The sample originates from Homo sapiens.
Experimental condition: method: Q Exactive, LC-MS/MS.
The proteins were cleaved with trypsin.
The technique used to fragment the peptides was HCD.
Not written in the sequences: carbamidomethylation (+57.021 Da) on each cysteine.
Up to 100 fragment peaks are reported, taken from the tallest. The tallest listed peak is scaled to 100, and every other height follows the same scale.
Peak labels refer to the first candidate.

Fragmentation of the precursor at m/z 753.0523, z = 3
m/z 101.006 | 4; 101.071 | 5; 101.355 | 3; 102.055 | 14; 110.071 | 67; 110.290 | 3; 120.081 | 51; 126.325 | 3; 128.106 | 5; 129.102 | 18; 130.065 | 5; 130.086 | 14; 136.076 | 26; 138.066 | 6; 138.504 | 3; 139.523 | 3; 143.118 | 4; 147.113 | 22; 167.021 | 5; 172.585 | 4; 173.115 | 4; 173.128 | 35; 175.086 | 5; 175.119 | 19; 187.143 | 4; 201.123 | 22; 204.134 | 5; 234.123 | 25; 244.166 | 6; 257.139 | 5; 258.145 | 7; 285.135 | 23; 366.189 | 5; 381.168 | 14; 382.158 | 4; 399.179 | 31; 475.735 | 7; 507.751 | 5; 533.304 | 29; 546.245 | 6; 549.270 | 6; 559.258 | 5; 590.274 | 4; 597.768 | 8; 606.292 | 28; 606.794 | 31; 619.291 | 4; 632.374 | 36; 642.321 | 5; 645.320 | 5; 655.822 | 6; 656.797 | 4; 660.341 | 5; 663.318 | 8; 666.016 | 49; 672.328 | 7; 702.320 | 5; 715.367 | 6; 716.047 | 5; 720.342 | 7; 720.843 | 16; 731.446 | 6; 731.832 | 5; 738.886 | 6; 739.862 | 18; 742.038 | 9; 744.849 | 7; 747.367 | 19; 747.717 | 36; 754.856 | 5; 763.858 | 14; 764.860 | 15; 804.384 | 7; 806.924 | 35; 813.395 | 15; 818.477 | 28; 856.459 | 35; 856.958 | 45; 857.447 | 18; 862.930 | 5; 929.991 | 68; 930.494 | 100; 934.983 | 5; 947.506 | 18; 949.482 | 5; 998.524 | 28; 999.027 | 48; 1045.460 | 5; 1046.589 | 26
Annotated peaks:
- y1, 175.119
- y5, 533.304
- y6, 632.374
- y7, 731.446
- y8, 818.477
- y9, 947.506
- y10, 1046.589
- y13^2+, 660.341
- y15^2+, 806.924
- y16^2+, 856.459
- y17^2+, 929.991
- y18^2+, 998.524
- y18^3+, 666.016
- b3, 399.179
- b4, 546.245
- b5, 645.320
- b10^2+, 606.292
- b11^2+, 655.822
- b12^2+, 720.342
- b13^2+, 763.858
- b14^2+, 813.395
- b15^2+, 862.930
- y9-NH3, 930.494
- b3-H2O, 381.168
- b3-NH3, 382.158
- b10-NH3^2+, 597.768
- b13-H2O^2+, 754.856
- b14-H2O^2+, 804.384
- a2, 234.123
- prec-NH3^3+, 747.367
- int FH-CO, 257.139
- int FH, 285.135
- imm E, 102.055
- imm H, 110.071
- imm F, 120.081
- b10^2+ isotope, 606.794
- y16^2+ isotope, 856.958
- y18^2+ isotope, 999.027
Proposed sequence: NFHFVHRSADVESVVSGTLR, 99%
Formula: C99H153N31O30
Monoisotopic mass: 2256.1400 Da
Precursor error: -2.2 ppm
Backbone bonds with an ion: 12 of 19
Organism: Homo sapiens
Order not fixed by the main ion series: N1-F2, H6-R7, S8-D10, S16-L19